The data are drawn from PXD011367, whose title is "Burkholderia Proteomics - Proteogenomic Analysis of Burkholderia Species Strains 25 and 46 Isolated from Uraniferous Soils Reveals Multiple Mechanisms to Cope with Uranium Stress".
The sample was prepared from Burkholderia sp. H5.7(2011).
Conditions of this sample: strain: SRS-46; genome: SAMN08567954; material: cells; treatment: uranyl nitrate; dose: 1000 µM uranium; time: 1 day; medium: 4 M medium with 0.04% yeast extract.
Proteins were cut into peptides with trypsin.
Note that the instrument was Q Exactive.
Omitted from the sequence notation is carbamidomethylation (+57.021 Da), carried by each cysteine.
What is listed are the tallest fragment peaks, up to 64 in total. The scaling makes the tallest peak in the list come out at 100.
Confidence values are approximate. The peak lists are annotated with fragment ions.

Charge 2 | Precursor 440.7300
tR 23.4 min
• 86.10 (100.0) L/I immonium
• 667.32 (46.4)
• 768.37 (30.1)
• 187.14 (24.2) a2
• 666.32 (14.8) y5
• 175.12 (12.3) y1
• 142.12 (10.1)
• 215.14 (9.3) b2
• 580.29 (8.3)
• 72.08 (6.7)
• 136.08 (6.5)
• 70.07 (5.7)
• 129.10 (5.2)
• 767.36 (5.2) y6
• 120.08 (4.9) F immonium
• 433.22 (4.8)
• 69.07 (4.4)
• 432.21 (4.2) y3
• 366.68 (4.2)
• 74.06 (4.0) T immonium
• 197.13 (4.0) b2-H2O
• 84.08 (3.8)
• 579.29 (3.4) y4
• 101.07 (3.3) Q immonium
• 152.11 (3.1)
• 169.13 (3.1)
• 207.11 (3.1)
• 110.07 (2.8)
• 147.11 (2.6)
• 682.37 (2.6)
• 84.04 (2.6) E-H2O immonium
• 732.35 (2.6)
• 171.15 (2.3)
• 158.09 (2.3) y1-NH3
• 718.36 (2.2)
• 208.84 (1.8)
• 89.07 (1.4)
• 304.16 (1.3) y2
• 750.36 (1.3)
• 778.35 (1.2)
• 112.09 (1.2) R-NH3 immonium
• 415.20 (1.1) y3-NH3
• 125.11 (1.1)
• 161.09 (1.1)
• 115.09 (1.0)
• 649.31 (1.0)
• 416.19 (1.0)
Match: ITSFQER
Reliability: almost certain, 99%
Elemental formula: C38H61N11O13
Theoretical neutral mass: 879.4450 Da
Precursor error: +0.5 ppm
Explained intensity: 54%
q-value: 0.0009
Stretches of unproven order: none